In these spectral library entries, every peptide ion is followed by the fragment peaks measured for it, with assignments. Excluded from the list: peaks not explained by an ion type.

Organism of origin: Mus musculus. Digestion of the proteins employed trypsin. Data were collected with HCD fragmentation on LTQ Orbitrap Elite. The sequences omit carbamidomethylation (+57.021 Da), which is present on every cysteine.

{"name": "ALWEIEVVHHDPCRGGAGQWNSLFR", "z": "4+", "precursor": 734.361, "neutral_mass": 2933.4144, "peaks": {"803.387": [100, "y14^2"],"159.091": [91, "Imm-W"],"157.133": [62, "a2"],"929.428": [24, "y16^2"],"316.128": [23, "int WE"],"812.398": [22, "y21^3"],"997.962": [22, "y17^2"],"917.439": [21, "y23^3"],"185.128": [20, "b2"],"855.410": [20, "y22^3"],"1047.494": [13, "y18^2"],"665.642": [12, "y17^3"],"860.900": [12, "y15^2"],"774.704": [11, "y20^3"],"215.139": [10, "int EI-CO"],"175.119": [10, "y1"],"243.133": [10, "int EI"],"288.134": [8, "int WE-CO"],"636.345": [7, "y5"],"522.303": [7, "y4"],"253.094": [7, "int HD"],"120.081": [7, "Imm-F"],"731.686": [6, "y19^3"],"1161.548": [6, "y20^2"],"390.151": [6, "int HHD"],"795.375": [6, "y14-NH3^2+i"],"1097.026": [6, "y19^2"],"794.875": [6, "y14-NH3^2"],"372.177": [6, "int EIE"],"500.249": [5, "b4"],"371.207": [5, "b3"],"619.955": [5, "y16^3"],"429.213": [5, "int LWE"],"342.202": [5, "int IEV"],"300.171": [4, "int LW"],"272.174": [4, "int LW-CO"],"822.423": [4, "y6"],"471.246": [4, "int EIEV"],"1218.095": [4, "y21^2"]}}
Posterior probability: 0.99

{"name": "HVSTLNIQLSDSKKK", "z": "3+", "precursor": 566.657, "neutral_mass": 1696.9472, "peaks": {"129.102": [100, "y1-H2O"],"652.341": [58, "b6"],"692.393": [26, "y6"],"805.475": [23, "y7"],"237.134": [20, "b2"],"209.139": [19, "a2"],"538.298": [15, "b5"],"916.510": [14, "y8-NH3"],"765.425": [13, "b7"],"425.213": [13, "b4"],"147.113": [10, "y1"],"216.134": [10, "int SK"],"490.338": [10, "y4"],"407.205": [8, "b4-H2O"],"933.538": [8, "y8"],"275.207": [8, "y2"],"242.149": [7, "int IQ"],"893.483": [7, "b8"],"520.289": [7, "b5-H2O"],"200.139": [6, "int LN-CO"],"510.305": [6, "a5"],"228.134": [6, "int LN"],"130.086": [6, "y1-NH3"],"329.181": [6, "int TLN"],"383.215": [5, "b7^2"],"634.327": [3, "b6-H2O"],"458.761": [3, "y8-NH3^2"],"731.417": [3, "y13^2"],"458.263": [3, "y8-H2O^2"],"624.343": [2, "a6"],"326.674": [2, "b6^2"],"269.652": [2, "b5^2"]}}
Posterior probability: 0.99